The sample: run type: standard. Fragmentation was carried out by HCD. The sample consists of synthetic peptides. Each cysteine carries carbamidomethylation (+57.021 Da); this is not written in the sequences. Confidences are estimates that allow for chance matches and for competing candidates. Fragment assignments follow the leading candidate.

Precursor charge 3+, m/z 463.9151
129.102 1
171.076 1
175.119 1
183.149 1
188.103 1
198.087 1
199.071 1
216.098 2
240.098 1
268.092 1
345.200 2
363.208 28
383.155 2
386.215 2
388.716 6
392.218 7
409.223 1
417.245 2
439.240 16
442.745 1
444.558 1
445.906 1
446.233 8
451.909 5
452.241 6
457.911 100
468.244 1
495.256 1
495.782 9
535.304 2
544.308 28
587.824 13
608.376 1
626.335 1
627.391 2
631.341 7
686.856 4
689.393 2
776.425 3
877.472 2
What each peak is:
m/z 175.119: y1
m/z 417.245: y3
m/z 689.393: y6
m/z 345.200: y6²⁺
m/z 776.425: y7
m/z 388.716: y7²⁺
m/z 877.472: y8
m/z 439.240: y8²⁺
m/z 495.782: y9²⁺
m/z 544.308: y10²⁺
m/z 363.208: y10³⁺
m/z 587.824: y11²⁺
m/z 392.218: y11³⁺
m/z 631.341: y12²⁺
m/z 216.098: b2
m/z 535.304: y10-H2O²⁺
m/z 198.087: b2-H2O
m/z 199.071: b2-NH3
m/z 383.155: b4-NH3
m/z 495.256: b5-H2O
m/z 188.103: a2
m/z 457.911: precursor-H2O³⁺
Ranking:
  QSSPLTSGSKLER [0.99]
Mods: none
Precursor mass error: -1.8 ppm
Intensity explained: 85%
Bonds covered: 9 of 12